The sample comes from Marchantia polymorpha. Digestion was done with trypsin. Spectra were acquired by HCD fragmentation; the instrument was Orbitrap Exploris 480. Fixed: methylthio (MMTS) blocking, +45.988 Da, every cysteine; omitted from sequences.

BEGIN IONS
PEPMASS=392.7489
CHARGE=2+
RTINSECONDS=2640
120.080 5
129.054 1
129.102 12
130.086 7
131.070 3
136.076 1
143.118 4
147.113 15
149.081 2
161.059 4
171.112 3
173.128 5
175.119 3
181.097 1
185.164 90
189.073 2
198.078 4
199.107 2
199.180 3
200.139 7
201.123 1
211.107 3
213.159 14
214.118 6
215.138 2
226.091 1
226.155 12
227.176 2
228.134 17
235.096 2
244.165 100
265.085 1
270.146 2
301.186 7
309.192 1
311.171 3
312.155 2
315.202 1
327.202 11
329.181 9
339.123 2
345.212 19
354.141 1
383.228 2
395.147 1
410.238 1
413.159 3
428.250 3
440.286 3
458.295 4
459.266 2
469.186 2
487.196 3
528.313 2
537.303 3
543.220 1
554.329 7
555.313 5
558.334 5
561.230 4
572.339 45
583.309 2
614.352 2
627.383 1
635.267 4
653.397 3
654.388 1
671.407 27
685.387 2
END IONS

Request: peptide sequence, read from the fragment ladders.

Precursor m/z 392.7489, charge 2+, neutral mass 783.483 Da.

y series, C-terminal end first, starting from the mass of water plus a proton (19.018):
y1 147.113: +128.095 = K
y2 244.165: +97.052 = P
y3 345.212: +101.047 = T
y4 458.295: +113.083 = L/I
y5 572.339: +114.044 = N
y6 671.407: +99.068 = V
The last y ion falls 113.08 short of MH+, which corresponds to L/I

The b ions, taken from the N-terminus, build up from a proton (1.007):
b2 213.159: +212.152 = perhaps L/I + V (order unknown)
b3 327.202: +114.043 = N
b4 440.286: +113.084 = L/I
Gap from the last b ion to MH+ - H2O: 326.19 = a stretch of undetermined residues

Answer: the peptide is LVNLTPK, with calculated mass 783.485 Da. Caveat: nothing in these steps tells L from I.

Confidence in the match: 99%
Marked peaks: 129.102 = y1-H2O, 130.086 = y1-NH3, 147.113 = y1, 171.112 = int. TP-CO, 181.097 = int. TP-H2O, 185.164 = a2, 199.107 = int. TP, 200.139 = int. NL-CO, 213.159 = b2, 214.118 = int. VN, 215.138 = int. LT, 226.155 = y2-H2O, 228.134 = int. NL, 244.165 = y2, 309.192 = b3-H2O, 311.171 = int. NLT-H2O, 327.202 = b3, 329.181 = int. NLT, 345.212 = y3, 428.250 = int. VNLT, 440.286 = b4, 458.295 = y4, 554.329 = y5-H2O, 555.313 = y5-NH3, 572.339 = y5, 653.397 = y6-H2O, 671.407 = y6